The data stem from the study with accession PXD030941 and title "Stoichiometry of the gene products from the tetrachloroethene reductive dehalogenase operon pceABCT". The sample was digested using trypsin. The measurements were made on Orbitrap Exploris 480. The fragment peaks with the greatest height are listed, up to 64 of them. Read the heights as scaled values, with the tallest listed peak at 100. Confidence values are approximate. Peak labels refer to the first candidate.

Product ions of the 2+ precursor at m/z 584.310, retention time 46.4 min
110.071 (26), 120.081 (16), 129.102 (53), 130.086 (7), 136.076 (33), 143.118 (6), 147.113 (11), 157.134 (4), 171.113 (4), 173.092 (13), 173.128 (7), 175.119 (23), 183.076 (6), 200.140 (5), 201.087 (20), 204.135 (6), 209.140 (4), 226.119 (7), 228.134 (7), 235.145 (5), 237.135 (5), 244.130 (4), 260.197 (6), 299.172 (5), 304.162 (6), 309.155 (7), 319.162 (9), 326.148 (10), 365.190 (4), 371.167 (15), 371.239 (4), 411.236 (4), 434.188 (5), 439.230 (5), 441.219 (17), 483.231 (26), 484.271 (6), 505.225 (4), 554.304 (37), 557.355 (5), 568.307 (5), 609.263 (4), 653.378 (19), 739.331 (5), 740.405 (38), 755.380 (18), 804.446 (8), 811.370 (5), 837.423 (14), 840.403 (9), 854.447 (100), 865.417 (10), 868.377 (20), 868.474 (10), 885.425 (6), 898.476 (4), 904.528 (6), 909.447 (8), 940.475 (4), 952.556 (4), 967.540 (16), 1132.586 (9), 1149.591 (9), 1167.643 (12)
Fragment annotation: 175.119 is y1 +R, 304.162 is y2 +E, 441.219 is y3 +H, 554.304 is y4 +L, 653.378 is y5 +V, 740.405 is y6 +S, 854.447 is y7 +N, 967.540 is y8 +I, 484.271 is y8++, 201.087 is b2 +EA, 837.423 is y7-NH3, 183.076 is b2-H2O, 173.092 is a2, 200.140 is int IN-CO, 228.134 is int IN, 299.172 is int AIN, 110.071 is imm(H)
Match: EAINSVLHER
Conf.: very strong, 99%
Competing matches: none
Elemental formula: C49H82N16O17
Calculated monoisotopic mass: 1166.6044 Da
Explained intensity: 45%
Measured neutral mass: 1166.605 Da